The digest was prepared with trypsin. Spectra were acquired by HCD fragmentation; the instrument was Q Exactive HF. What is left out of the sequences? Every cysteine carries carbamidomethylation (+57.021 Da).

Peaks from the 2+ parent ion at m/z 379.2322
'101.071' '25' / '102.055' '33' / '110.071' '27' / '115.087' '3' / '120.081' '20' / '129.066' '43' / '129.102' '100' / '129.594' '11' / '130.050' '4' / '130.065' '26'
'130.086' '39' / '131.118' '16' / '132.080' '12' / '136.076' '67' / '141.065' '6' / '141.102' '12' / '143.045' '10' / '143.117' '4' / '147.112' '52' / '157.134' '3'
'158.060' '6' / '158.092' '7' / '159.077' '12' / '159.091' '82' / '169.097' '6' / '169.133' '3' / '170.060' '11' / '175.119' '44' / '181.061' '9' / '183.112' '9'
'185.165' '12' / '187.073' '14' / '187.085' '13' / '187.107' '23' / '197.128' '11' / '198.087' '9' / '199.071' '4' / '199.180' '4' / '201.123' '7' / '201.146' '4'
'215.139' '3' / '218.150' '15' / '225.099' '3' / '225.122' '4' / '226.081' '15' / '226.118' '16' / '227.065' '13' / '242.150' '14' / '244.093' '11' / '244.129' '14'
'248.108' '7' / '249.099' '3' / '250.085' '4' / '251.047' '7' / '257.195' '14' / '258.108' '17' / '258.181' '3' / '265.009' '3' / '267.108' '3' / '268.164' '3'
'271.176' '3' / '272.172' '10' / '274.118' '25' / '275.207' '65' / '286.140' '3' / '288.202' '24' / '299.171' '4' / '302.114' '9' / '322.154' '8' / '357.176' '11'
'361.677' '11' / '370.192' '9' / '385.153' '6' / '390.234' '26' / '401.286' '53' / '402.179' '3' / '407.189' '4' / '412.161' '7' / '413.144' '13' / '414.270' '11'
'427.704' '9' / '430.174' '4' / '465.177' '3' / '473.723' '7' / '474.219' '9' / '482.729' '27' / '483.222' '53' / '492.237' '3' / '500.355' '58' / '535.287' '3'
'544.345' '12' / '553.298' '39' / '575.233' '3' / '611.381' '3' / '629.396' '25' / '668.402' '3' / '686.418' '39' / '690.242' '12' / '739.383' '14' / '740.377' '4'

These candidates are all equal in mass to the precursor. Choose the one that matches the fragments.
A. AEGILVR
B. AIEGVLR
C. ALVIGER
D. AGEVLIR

Answer D: AGEVLIR. b and y ions matched to peaks: 4 for A, 3 for B, 2 for C and 9 for D.

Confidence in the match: 99%
Marked peaks:
a2 101.071
E immonium 102.055
b2 129.066
y1-NH3 158.092
y1 175.119
b3 258.108
y2-NH3 271.176
internal GEV 286.140
y2 288.202
b4 357.176
y3 401.286
y4 500.355
y5-H2O 611.381
y5 629.396
y6-H2O 668.402
y6 686.418